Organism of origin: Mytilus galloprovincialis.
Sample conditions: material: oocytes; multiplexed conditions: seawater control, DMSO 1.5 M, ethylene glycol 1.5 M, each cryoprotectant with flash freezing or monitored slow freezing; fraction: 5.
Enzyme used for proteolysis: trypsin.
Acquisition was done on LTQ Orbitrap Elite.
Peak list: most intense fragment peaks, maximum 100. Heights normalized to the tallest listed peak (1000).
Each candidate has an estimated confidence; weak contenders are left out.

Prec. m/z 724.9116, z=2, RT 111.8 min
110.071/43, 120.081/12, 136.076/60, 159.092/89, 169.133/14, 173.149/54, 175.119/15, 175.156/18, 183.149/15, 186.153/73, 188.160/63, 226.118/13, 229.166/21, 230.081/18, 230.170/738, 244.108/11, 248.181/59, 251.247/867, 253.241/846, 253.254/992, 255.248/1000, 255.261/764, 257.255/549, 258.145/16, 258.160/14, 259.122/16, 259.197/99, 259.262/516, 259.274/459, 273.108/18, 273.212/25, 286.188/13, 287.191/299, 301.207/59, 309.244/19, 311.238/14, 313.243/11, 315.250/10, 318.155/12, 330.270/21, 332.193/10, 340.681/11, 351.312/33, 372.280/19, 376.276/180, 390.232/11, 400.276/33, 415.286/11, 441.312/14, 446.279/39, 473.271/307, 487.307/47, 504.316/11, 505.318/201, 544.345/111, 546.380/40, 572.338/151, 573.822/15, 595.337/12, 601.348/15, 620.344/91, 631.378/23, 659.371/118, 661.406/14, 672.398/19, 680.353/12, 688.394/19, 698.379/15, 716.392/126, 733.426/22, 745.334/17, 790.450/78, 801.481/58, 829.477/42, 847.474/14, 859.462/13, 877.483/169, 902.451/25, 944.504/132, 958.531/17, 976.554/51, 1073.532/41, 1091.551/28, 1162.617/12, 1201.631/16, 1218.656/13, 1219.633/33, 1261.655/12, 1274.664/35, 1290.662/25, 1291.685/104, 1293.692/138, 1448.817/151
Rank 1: [TMT6plex]-GWVSGIDEK[TMT6plex]
Conf.: near certain, 99%
PTMs: a TMT 6/10/11-plex tag on the N-terminus and a TMT 6/10/11-plex tag on K9; Monoisotopic mass: 1447.8077 Da; Error: +0.7 ppm; Explained intensity: 31%; Cleavages seen: 8 of 8; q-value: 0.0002; Stretches of unproven order: none
Interpreted peaks: cleaved tag 230.170, b2 473.271, b1 287.191, y2 505.318, y1 376.276, y6 877.483, b3 572.338, precursor 1448.817, b7 944.504, b5 716.392, b4 659.371, a3 544.345, a1 259.197, y3 620.344, imm W 159.092, y5 790.450, a6 801.481, y7 976.554, y2-H2O 487.307, b6 829.477, a4 631.378, y4 733.426, a5 688.394, y7-H2O 958.531, internal SGI 258.145, b5-H2O 698.379